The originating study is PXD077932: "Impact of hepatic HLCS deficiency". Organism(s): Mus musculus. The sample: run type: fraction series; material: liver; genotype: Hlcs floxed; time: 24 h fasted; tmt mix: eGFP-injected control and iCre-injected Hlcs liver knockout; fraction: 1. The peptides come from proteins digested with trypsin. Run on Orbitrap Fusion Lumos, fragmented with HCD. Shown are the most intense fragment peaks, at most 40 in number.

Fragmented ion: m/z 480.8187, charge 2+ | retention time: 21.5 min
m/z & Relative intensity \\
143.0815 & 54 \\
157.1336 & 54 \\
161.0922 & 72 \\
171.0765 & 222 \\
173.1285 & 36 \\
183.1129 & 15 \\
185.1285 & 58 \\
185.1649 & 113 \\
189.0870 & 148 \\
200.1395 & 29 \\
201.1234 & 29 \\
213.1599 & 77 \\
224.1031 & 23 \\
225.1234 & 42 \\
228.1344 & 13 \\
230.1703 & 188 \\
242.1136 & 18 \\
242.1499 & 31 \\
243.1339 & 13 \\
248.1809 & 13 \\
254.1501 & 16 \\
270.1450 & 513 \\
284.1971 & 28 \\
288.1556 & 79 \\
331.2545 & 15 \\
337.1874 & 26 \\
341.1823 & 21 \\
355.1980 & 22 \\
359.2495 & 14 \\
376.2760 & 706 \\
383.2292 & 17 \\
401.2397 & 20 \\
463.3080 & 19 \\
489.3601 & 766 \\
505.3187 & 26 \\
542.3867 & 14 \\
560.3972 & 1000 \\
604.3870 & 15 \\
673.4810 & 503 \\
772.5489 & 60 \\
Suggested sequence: STVLALK[TMT6plex]
Confidence: 99%
Modified residues: a TMT 6/10/11-plex tag on K7
Theoretical neutral mass: 959.6218 Da
Matched intensity: 92%
Bond coverage: 5 of 6
Precursor neutral mass: 959.623 Da
Interpreted peaks:
mz,ion
376.28,y1
489.36,y2
560.40,y3
673.48,y4
772.55,y5
189.09,b2
288.16,b3
401.24,b4
359.25,y1-NH3
542.39,y3-H2O
171.08,b2-H2O
270.15,b3-H2O
383.23,b4-H2O
161.09,a2
157.13,internal LA-CO
173.13,internal TV-CO
183.11,internal TV-H2O
185.13,internal LA
185.16,internal VL-CO
201.12,internal TV
213.16,internal VL
284.20,internal VLA
230.17,whole tag